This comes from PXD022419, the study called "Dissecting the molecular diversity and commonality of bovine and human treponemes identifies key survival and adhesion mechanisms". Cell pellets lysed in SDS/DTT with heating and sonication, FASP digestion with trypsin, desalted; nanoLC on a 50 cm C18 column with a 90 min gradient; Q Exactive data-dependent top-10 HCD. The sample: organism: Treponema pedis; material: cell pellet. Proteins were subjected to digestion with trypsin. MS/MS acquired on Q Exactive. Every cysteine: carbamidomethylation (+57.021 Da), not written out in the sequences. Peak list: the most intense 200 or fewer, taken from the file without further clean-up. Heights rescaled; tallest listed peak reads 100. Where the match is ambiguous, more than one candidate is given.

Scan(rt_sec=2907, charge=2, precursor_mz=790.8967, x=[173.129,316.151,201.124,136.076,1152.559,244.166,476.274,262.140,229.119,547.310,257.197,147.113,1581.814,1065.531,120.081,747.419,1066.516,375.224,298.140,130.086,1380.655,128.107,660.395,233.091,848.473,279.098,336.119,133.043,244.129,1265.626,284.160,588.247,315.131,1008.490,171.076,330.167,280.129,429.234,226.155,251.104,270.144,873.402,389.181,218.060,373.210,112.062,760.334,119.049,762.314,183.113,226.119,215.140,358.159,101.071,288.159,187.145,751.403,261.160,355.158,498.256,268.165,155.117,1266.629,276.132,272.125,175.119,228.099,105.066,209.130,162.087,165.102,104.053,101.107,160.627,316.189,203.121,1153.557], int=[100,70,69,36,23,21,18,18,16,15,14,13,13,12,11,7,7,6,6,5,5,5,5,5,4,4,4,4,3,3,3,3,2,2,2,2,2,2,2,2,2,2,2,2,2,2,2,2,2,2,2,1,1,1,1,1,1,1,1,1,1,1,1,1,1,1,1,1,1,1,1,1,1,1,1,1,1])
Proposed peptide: SIDLSGCTSLATIDK
P(correct): 0.99
Mods: only the fixed ones
Calculated monoisotopic mass: 1579.7763 Da
Matched intensity: 71%
Bond coverage: 12 of 14
From protein: Surface antigen BspA (TPE_1291, S6A3Q6)
Location: 166-180
Stretches of unproven order: S1-I2, G6-C7
Fragment matches:
ion	m/z
y1	147.113
y2	262.140
y3	375.224
y4	476.274
y5	547.310
y6	660.395
y7	747.419
y8	848.473
y10	1065.531
y11	1152.559
y12	1265.626
y13	1380.655
b2	201.124
b3	316.151
b4	429.234
y1-NH3	130.086
y2-H2O	244.129
b2-H2O	183.113
b3-H2O	298.140
b5-H2O	498.256
a2	173.129
a3	288.159
internal TI-CO	187.145
internal TI	215.140
internal GC	218.060
internal ID	229.119
internal TID	330.167
internal TSLA	373.210
K immonium	101.107
C(cam) immonium	133.043
y11 iso1	1153.557
y12 iso1	1266.629